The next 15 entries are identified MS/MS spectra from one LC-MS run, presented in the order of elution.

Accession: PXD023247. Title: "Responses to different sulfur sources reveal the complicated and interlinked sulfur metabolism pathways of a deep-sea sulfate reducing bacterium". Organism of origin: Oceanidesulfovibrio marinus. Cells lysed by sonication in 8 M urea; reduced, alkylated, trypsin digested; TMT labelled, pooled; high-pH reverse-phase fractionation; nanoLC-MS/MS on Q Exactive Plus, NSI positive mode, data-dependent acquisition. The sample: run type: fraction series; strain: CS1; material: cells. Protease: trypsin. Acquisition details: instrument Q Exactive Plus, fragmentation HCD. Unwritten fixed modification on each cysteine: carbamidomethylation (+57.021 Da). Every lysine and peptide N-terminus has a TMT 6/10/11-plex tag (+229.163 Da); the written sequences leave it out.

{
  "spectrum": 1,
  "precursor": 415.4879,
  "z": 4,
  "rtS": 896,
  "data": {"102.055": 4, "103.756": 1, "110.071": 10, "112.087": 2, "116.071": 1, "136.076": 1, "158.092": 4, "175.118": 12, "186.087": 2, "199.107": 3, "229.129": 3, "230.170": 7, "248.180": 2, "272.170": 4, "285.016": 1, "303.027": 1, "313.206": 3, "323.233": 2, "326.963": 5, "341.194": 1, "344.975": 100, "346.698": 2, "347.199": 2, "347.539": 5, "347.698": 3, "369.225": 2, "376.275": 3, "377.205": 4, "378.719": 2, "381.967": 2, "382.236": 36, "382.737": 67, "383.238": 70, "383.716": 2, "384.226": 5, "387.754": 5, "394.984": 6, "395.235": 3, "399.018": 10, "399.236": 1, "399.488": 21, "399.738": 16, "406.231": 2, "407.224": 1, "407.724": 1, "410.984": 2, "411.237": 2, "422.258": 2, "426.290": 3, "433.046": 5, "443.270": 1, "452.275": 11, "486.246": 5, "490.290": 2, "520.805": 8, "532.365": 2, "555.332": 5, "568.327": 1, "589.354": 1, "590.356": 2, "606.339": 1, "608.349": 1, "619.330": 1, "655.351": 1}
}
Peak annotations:
175.118,y1 +R
323.233,y3++ +LK
387.754,y4++ +E
452.275,y5++ +E
520.805,y6++ +H
347.539,y6+++
377.205,b1 +M(+15.99)
490.290,b2 +L
619.330,b3 +E
158.092,y1-NH3
443.270,y5-H2O++
426.290,b2-CH4SO
555.332,b3-CH4SO
399.488,p-CH4SO++++
410.984,p-H2O++++
102.055,Imm-E
110.071,Imm-H
112.087,Imm-R-NH3
230.170,intact tag
399.738,p-CH4SO++++ M+1
411.237,p-H2O++++ M+1
Peptide call: M(+15.99)LEHEELKR (confidence 90%)
Explained intensity: 25%
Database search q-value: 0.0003

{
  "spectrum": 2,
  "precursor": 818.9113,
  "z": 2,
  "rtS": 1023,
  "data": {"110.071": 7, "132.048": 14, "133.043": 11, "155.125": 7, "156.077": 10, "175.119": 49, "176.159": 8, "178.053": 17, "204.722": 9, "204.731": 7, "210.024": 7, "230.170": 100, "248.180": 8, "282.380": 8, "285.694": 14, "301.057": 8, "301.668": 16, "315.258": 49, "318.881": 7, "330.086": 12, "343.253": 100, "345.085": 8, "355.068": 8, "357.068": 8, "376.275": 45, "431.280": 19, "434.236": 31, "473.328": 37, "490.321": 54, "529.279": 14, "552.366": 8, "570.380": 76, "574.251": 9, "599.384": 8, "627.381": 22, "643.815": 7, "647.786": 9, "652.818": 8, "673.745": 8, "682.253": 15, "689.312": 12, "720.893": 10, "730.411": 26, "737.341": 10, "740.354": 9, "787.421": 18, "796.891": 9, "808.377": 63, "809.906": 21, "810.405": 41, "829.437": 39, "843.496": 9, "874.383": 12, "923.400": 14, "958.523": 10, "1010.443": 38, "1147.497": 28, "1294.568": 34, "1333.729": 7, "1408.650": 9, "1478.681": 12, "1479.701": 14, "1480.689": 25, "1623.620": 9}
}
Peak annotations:
175.119,y1 +R
434.236,y4 +TSA
737.341,y7 +SSE
808.377,y8 +A
923.400,y9 +D
1010.443,y10 +S
1147.497,y11 +H
574.251,y11++
1294.568,y12 +F
647.786,y12++
343.253,b1 +I
490.321,b2 +F
627.381,b3 +H
829.437,b5 +SD
652.818,b10++
643.815,b10-H2O++
315.258,a1
599.384,a3
809.906,p-H2O++
110.071,Imm-H
230.170,intact tag
Peptide call: IFHSDASSETSAR (confidence 99%)
Explained intensity: 52%
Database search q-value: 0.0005

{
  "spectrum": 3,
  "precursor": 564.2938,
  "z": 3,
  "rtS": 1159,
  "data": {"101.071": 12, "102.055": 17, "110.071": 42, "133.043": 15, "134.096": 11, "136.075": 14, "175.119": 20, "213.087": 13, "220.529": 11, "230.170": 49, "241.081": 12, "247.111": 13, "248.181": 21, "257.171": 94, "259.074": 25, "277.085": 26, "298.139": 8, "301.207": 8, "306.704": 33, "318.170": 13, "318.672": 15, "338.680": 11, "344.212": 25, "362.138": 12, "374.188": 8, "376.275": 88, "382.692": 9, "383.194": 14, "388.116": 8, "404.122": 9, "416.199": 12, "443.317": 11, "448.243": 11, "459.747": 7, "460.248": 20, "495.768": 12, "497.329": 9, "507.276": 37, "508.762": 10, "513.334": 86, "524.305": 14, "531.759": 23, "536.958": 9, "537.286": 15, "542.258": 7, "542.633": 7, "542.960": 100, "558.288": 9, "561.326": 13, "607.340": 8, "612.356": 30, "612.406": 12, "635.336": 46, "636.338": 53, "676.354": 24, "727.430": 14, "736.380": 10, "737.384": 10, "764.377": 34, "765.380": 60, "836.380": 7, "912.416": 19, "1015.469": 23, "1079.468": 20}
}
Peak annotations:
376.275,y1 +K
513.334,y2 +H
257.171,y2++
612.406,y3 +V
306.704,y3++
727.430,y4 +D
301.207,b1 +A
448.243,b2 +M(+15.99)
561.326,b3 +I
676.354,b4 +D
836.380,b5 +C
1079.468,b7 +QD
497.329,b3-CH4SO
612.356,b4-CH4SO
1015.469,b7-CH4SO
542.960,p-CH4SO+++
558.288,p-H2O+++
404.122,DCQ internal
101.071,Imm-Q
110.071,Imm-H
133.043,Imm-C(cam)
230.170,intact tag
Peptide call: AM(+15.99)IDCQDVHK (confidence 99%)
Explained intensity: 49%
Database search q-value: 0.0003

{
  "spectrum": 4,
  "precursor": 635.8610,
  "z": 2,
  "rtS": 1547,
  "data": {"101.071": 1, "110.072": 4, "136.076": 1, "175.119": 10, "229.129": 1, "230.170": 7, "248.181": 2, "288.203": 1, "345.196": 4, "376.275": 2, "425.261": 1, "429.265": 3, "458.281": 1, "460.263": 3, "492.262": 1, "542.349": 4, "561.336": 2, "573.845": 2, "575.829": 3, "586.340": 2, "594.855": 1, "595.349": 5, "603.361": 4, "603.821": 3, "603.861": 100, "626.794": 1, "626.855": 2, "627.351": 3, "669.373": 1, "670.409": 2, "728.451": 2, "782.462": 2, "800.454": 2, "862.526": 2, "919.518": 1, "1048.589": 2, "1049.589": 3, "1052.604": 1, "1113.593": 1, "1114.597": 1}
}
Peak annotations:
175.119,y1 +R
288.203,y2 +L
425.261,y3 +H
345.196,b1 +D
458.281,b2 +L
586.340,b3 +Q
492.262,b6++ +M(+15.99)IH
862.526,y7-CH4SO
669.373,b4-CH4SO
782.462,b5-CH4SO
919.518,b6-CH4SO
603.861,p-CH4SO++
626.855,p-H2O++
627.351,p-NH3++
101.071,Imm-Q
110.072,Imm-H
230.170,intact tag
Peptide call: DLQM(+15.99)IHLR (confidence 90%)
Explained intensity: 73%
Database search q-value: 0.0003

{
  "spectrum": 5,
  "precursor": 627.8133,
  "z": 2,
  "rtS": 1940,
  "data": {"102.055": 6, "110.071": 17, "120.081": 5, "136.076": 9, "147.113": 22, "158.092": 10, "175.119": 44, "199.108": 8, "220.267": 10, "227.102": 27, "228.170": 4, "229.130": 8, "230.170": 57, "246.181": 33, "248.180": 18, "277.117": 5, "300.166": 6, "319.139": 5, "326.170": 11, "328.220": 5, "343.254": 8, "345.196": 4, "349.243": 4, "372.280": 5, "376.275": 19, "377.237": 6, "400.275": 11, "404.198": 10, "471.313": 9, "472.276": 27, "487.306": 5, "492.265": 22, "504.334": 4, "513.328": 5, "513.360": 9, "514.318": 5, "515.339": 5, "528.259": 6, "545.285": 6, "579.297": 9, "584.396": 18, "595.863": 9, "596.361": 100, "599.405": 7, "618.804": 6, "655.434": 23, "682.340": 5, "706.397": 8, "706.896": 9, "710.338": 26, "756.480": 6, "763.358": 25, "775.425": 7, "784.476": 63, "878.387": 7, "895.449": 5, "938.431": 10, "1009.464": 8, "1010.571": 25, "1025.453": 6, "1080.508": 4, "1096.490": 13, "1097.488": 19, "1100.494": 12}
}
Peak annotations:
175.119,y1 +R
545.285,y5
763.358,y7 +SM
878.387,y8 +D
377.237,b1 +F
492.265,b2 +D
579.297,b3 +S
710.338,b4 +M
938.431,b6 +PM
1009.464,b7 +A
1080.508,b8 +A
158.092,y1-NH3
229.130,y2-NH3
300.166,y3-NH3
528.259,y5-NH3
349.243,a1
682.340,a4
618.804,p-H2O++
120.081,Imm-F
230.170,intact tag
Peptide call: FDSMPMAAR (confidence 99%)
Explained intensity: 30%
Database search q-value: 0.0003

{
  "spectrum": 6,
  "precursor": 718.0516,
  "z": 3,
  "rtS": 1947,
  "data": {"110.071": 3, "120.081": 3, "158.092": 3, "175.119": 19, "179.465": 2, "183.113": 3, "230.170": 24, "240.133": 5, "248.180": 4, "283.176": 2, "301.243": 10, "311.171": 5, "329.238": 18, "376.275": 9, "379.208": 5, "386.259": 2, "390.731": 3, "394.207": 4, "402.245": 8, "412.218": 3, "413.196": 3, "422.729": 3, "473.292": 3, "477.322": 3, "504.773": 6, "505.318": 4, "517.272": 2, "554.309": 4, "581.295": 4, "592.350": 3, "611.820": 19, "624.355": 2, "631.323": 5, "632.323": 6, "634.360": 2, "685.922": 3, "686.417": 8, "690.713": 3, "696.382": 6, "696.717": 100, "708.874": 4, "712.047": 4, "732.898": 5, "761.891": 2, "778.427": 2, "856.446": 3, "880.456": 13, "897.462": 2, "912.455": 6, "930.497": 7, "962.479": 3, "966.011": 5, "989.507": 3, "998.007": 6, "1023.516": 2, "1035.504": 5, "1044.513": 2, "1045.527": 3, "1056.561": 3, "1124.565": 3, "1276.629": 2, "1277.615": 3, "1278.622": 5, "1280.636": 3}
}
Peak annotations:
376.275,y1 +K
505.318,y2 +E
634.360,y3 +E
732.898,y10++
912.455,y13++ +PM(+15.99)D
329.238,b1 +V
422.729,b5++
880.456,y13-CH4SO++
624.355,b4-CH4SO
301.243,a1
696.717,p-CH4SO+++
712.047,p-H2O+++
120.081,Imm-F
230.170,intact tag
Peptide call: VPM(+15.99)DRPEFTSLEEK (confidence 90%)
Explained intensity: 48%
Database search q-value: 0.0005

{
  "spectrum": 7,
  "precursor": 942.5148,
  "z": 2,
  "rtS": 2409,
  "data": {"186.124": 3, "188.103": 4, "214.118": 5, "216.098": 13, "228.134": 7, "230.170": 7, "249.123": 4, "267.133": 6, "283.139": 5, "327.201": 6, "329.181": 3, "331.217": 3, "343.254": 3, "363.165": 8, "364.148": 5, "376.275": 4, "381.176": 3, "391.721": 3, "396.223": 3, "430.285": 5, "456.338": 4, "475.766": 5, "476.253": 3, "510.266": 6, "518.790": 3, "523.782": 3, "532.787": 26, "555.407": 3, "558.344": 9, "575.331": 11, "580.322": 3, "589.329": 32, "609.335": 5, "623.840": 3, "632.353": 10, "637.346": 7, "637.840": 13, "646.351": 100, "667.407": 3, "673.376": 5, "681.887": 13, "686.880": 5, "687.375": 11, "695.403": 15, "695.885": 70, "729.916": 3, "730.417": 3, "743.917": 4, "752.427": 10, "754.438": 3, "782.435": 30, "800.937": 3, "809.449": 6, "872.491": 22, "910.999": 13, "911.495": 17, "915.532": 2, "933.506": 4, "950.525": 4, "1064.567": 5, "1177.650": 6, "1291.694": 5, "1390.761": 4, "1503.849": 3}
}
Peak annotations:
267.133,y2 +TF
381.176,y3 +N
331.217,b1 +T
430.285,b2 +V
558.344,b3 +Q
695.403,b4 +H
782.435,b5 +S
950.525,b7 +PA
475.766,b7++
1064.567,b8 +N
532.787,b8++
1177.650,b9 +I
589.329,b9++
1291.694,b10 +N
646.351,b10++
1390.761,b11 +V
695.885,b11++
1503.849,b12 +I
752.427,b12++
809.449,b13++ +N
249.123,y2-H2O
363.165,y3-H2O
364.148,y3-NH3
476.253,y4-H2O
523.782,b8-H2O++
580.322,b9-H2O++
637.346,b10-H2O++
637.840,b10-NH3++
686.880,b11-H2O++
687.375,b11-NH3++
743.917,b12-NH3++
800.937,b13-NH3++
667.407,a4
754.438,a5
933.506,p-H2O++
186.124,NV-CO internal
188.103,NT-CO internal
214.118,NV internal
216.098,NT internal
228.134,VQ internal
283.139,PAN internal
327.201,INV internal
329.181,INT internal
396.223,PANI internal
510.266,PANIN internal
609.335,PANINV internal
230.170,intact tag
Peptide call: TVQHSPANINVINTF (confidence 99%)
Explained intensity: 80%
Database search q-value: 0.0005

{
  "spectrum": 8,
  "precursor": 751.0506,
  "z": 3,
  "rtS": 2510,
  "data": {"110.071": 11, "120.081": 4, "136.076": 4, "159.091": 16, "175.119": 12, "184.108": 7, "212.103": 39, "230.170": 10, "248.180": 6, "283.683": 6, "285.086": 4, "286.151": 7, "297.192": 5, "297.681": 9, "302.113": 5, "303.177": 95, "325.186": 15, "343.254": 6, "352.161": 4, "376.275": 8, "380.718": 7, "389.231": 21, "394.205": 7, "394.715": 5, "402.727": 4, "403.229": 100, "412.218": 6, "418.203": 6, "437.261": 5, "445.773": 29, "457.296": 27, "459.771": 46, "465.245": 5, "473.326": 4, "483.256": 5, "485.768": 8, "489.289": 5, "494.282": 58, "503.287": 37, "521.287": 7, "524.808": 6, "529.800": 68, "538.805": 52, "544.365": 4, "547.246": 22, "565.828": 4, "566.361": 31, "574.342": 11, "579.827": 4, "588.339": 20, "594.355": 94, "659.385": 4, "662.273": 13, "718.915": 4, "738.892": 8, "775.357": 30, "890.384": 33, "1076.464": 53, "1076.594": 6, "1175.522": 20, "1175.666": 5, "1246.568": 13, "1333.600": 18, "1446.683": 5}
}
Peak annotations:
175.119,y1 +R
303.177,y2 +Q
418.203,y3 +D
547.246,y4 +E
662.273,y5 +D
775.357,y6 +L
890.384,y7 +D
1076.464,y8 +W
1175.522,y9 +V
1246.568,y10 +A
1333.600,y11 +S
1446.683,y12 +L
343.254,b1 +L
457.296,b2 +N
594.355,b3 +H
297.681,b3++
403.229,b5++ +PN
459.771,b6++ +L
503.287,b7++ +S
1076.594,b8 +A
538.805,b8++
1175.666,b9 +V
588.339,b9++
738.892,b11++ +WD
286.151,y2-NH3
394.715,b5-NH3++
494.282,b7-H2O++
529.800,b8-H2O++
579.827,b9-NH3++
566.361,a3
184.108,PN-CO internal
212.103,PN internal
302.113,WD internal
325.186,PNL internal
412.218,PNLS internal
483.256,PNLSA internal
110.071,Imm-H
159.091,Imm-W
230.170,intact tag
Peptide call: LNHPNLSAVWDLDEDQR (confidence 99%)
Explained intensity: 85%
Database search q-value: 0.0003

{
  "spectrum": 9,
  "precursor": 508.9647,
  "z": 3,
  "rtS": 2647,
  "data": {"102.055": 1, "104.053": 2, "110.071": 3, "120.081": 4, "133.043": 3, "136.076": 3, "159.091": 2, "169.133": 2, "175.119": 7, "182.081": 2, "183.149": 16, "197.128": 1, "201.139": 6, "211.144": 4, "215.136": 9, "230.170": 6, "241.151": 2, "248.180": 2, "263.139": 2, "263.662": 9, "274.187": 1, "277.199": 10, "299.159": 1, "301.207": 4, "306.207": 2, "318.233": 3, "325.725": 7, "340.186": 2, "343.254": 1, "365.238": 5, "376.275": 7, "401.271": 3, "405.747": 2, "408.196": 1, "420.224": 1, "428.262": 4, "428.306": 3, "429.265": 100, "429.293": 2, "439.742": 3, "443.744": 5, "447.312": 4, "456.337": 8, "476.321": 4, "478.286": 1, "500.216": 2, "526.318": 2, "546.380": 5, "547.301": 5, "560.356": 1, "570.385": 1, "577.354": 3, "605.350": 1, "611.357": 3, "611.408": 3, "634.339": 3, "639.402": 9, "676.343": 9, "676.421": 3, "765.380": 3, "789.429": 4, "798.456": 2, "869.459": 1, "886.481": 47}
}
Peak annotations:
175.119,y1 +R
274.187,y2 +V
547.301,y4 +CI
676.343,y5 +E
789.429,y6 +I
886.481,y7 +P
443.744,y7++
301.207,b1 +A
429.265,b2 +Q
526.318,b3 +P
639.402,b4 +L
869.459,y7-NH3
401.271,a2
611.408,a4
183.149,PL-CO internal
211.144,PL internal
340.186,PIE internal
500.216,PIEC internal
102.055,Imm-E
133.043,Imm-C(cam)
230.170,intact tag
Peptide call: AQPLPIECIVR (confidence 99%)
Explained intensity: 63%
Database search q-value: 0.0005

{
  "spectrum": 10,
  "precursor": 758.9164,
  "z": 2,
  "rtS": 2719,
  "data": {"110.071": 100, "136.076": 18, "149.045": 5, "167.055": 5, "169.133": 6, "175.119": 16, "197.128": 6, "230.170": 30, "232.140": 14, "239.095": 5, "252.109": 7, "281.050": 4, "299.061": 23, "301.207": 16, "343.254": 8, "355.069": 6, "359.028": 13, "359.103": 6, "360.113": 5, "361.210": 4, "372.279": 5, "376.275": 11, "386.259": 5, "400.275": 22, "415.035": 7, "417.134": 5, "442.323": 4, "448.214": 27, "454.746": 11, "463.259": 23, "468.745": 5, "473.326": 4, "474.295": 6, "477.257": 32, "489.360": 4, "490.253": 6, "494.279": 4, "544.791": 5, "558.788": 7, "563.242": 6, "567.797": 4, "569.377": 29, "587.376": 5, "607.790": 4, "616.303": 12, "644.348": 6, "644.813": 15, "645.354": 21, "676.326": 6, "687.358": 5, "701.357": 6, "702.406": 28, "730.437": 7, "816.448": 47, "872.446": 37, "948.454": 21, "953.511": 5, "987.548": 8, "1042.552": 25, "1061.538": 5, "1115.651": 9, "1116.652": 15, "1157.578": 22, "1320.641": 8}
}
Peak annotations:
175.119,y1 +R
569.377,y5
361.210,b1 +M
490.253,b2 +E
948.454,b6
1061.538,b7 +L
230.170,intact tag
Peptide call: MELETDLPALR (confidence 90%)
Explained intensity: 13%
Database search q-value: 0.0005

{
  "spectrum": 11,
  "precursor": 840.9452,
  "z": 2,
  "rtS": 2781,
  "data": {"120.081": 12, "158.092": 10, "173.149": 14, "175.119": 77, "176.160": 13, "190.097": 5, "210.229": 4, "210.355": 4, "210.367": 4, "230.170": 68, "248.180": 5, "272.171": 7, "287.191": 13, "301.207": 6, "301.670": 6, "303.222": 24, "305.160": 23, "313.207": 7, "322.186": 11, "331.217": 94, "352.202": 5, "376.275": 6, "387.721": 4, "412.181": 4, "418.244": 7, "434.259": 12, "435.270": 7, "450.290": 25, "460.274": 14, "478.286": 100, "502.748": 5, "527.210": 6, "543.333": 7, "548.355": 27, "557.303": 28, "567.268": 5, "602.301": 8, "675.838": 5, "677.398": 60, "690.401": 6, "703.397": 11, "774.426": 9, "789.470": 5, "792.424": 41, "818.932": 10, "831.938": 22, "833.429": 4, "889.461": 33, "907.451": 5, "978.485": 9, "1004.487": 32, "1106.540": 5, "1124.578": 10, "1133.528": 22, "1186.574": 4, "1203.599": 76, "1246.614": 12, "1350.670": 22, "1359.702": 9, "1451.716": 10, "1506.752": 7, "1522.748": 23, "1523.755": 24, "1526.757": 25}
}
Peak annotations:
175.119,y1 +R
322.186,y2 +F
435.270,y3 +L
548.355,y4 +L
677.398,y5 +E
792.424,y6 +D
907.451,y7 +D
978.485,y8 +A
1106.540,y9 +Q
1203.599,y10 +P
602.301,y10++
1350.670,y11 +F
675.838,y11++
331.217,b1 +T
478.286,b2 +F
703.397,b4 +PQ
774.426,b5 +A
889.461,b6 +D
1004.487,b7 +D
1133.528,b8 +E
1246.614,b9 +L
1359.702,b10 +L
1506.752,b11 +F
158.092,y1-NH3
305.160,y2-NH3
418.244,y3-NH3
1186.574,y10-NH3
460.274,b2-H2O
303.222,a1
450.290,a2
831.938,p-H2O++
412.181,PQAD internal
527.210,PQADD internal
120.081,Imm-F
230.170,intact tag
Peptide call: TFPQADDELLFR (confidence 99%)
Explained intensity: 77%
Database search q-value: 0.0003

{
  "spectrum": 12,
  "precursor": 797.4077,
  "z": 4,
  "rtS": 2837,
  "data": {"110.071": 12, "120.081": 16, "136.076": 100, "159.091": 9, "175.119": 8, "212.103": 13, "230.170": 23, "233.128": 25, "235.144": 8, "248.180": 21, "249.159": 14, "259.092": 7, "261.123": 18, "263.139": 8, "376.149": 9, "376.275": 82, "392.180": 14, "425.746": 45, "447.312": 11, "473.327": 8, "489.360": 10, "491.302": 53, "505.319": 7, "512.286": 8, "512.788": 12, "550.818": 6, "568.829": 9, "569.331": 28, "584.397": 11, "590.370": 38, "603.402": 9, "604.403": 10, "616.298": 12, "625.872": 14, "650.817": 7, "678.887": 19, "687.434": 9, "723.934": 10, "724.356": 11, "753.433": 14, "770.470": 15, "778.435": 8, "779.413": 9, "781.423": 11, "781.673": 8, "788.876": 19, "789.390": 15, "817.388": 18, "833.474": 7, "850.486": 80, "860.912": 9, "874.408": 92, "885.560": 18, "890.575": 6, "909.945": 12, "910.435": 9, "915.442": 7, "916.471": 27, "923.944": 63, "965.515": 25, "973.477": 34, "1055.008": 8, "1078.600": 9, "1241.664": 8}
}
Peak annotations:
376.275,y1 +K
491.302,y2 +D
590.370,y3 +V
753.433,y4 +Y
850.486,y5 +P
425.746,y5++
965.515,y6 +D
1078.600,y7 +I
1241.664,y8 +Y
779.413,b5
916.471,b6 +H
650.817,b10++
724.356,b11++ +F
788.876,b12++ +E
817.388,b13++ +G
874.408,b14++ +N
923.944,b15++ +V
973.477,b16++ +V
1055.008,b17++ +Y
233.128,PY-CO internal
235.144,VY-CO internal
261.123,PY internal
263.139,VY internal
376.149,DPY internal
392.180,YID internal
110.071,Imm-H
120.081,Imm-F
136.076,Imm-Y
230.170,intact tag
Peptide call: FTTEAHPGETFEGNVVYIDPYVDK (confidence 99%)
Explained intensity: 69%
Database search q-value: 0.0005

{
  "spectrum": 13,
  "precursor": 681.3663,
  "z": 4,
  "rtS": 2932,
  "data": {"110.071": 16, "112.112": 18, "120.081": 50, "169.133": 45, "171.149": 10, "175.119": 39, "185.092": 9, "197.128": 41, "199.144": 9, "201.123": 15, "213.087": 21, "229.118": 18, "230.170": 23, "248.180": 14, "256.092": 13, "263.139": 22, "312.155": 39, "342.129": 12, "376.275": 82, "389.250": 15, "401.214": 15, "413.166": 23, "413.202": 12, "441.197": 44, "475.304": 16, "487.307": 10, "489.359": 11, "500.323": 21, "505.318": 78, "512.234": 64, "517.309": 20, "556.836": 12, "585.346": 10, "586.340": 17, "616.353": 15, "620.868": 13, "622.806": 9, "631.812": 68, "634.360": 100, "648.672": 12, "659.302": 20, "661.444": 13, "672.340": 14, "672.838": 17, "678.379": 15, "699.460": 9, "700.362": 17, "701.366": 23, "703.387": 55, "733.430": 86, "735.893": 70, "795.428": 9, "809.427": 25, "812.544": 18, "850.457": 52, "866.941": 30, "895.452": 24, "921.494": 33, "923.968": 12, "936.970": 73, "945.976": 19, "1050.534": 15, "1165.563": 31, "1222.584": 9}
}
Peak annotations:
376.275,y1 +K
505.318,y2 +E
634.360,y3 +E
733.430,y4 +V
699.460,b5
812.544,b6 +L
475.304,b7++ +H
556.836,b8++ +Y
585.346,b9++ +G
620.868,b10++ +A
678.379,b11++ +D
735.893,b12++ +D
809.427,b13++ +F
866.941,b14++ +D
895.452,b15++ +G
945.976,b16++ +T
487.307,y2-H2O
616.353,y3-H2O
936.970,b16-H2O++
171.149,VV-CO internal
199.144,VV internal
201.123,TV internal
229.118,VE internal
110.071,Imm-H
120.081,Imm-F
230.170,intact tag
Peptide call: LALTALHYGADDFDGTVVEEK (confidence 99%)
Explained intensity: 48%
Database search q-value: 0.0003

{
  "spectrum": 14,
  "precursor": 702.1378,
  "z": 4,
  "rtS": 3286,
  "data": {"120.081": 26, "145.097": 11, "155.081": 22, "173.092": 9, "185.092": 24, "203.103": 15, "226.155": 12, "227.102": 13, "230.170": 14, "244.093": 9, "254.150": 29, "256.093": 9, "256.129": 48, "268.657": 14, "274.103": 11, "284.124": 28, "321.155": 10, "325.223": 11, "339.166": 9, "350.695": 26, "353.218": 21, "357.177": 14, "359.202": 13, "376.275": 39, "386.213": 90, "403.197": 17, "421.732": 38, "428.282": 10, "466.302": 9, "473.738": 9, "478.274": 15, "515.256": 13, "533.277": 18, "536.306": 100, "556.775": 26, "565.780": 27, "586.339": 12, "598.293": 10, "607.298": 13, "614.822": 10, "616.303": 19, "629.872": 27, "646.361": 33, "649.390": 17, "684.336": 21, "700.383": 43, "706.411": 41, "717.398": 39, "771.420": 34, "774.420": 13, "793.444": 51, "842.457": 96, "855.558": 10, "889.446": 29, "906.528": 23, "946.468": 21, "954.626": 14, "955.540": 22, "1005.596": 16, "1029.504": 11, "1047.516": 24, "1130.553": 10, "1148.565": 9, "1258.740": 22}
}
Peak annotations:
376.275,y1 +K
536.306,y2 +C
268.657,y2++
649.390,y3 +I
706.411,y4 +G
793.444,y5 +S
906.528,y6 +L
1005.596,y7 +V
1258.740,y10 +PGV
629.872,y10++
586.339,b4
700.383,b5 +N
771.420,b6 +A
842.457,b7 +A
955.540,b8 +I
254.150,PGV internal
256.093,GDT-H2O internal
274.103,GDT internal
353.218,PGVV internal
357.177,AIGD internal
403.197,TFPG internal
466.302,PGVVL internal
120.081,Imm-F
230.170,intact tag
Peptide call: VAGENAAIGDTATFPGVVLSGICK (confidence 99%)
Explained intensity: 47%
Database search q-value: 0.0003

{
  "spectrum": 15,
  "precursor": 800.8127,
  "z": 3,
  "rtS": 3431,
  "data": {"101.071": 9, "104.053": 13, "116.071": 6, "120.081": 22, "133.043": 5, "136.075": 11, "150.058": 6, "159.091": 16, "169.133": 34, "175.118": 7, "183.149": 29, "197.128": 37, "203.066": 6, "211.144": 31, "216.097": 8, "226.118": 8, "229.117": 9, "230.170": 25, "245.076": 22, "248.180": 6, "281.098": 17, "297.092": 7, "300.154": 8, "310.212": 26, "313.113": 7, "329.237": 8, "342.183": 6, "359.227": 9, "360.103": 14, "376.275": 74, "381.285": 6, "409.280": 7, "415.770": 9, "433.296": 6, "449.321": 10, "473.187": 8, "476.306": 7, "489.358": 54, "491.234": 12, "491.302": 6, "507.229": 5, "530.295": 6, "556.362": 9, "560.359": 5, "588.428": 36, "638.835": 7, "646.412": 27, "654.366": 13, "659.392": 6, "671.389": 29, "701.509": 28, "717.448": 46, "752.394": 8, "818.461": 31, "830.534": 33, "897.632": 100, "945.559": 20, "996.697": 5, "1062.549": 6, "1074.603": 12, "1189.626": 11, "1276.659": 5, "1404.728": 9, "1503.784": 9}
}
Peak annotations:
376.275,y1 +K
489.358,y2 +L
588.428,y3 +V
701.509,y4 +L
897.632,y6 +PV
449.321,y6++
996.697,y7 +V
329.237,b1 +V
476.306,b2 +F
646.412,b4 +GL
717.448,b5 +A
830.534,b6 +L
945.559,b7 +D
1074.603,b8 +E
1189.626,b9 +D
1276.659,b10 +S
1404.728,b11 +Q
1503.784,b12 +V
169.133,VP-CO internal
197.128,VP internal
203.066,DS internal
216.097,SQ internal
229.117,LD internal
245.076,DE internal
300.154,ALD internal
310.212,PVL internal
360.103,DED internal
409.280,VPVL internal
473.187,LDED internal
101.071,Imm-Q
120.081,Imm-F
230.170,intact tag
Peptide call: VFGLALDEDSQVPVLVLK (confidence 99%)
Explained intensity: 68%
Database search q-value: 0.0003